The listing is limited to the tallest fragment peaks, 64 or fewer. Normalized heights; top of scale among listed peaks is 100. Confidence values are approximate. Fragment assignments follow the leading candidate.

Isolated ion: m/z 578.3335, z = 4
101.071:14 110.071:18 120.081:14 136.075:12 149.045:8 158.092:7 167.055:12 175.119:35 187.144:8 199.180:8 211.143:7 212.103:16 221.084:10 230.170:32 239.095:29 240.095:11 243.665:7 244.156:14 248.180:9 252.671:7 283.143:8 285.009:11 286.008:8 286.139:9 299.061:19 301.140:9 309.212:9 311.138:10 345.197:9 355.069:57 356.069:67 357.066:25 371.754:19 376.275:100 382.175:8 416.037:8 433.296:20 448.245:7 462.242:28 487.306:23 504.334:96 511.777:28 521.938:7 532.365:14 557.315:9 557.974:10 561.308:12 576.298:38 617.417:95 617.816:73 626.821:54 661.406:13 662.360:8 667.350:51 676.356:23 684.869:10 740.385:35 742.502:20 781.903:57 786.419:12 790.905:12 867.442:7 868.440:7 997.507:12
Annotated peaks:
y1 376.275
y2 504.334
y2++ 252.671
y3 617.417
y3++ 309.212
b3 561.308
b5 786.419
b6++ 462.242
b7++ 511.777
b8++ 576.298
b9++ 626.821
b10++ 676.356
b11++ 740.385
b12++ 790.905
y2-NH3 487.306
y2-NH3++ 244.156
b9-H2O++ 617.816
b10-H2O++ 667.350
b12-H2O++ 781.903
imm. Q 101.071
imm. H 110.071
cleaved tag 230.170
Top candidate: (+229.16)-TTEPQHVETVQTILQK(+229.16) 0.99
Modified residues: a TMT 6/10/11-plex tag on the N-terminus and a TMT 6/10/11-plex tag on K16
Calculated mass: 2309.2997 Da
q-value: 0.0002
Source protein: Methionine--tRNA ligase (metG, A0ABX6NAD1)
Protein's organism: Oceanidesulfovibrio marinus
Residues the ladder does not order: T1-E3, P4-Q5

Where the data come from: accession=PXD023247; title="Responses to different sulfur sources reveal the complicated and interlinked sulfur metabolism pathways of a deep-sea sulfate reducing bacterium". The sample was taken from Oceanidesulfovibrio marinus. Recorded for this sample: run type: fraction series; strain: CS1; material: cells. Protein cleavage by trypsin. The instrument in this experiment was Q Exactive Plus; ions were fragmented by HCD.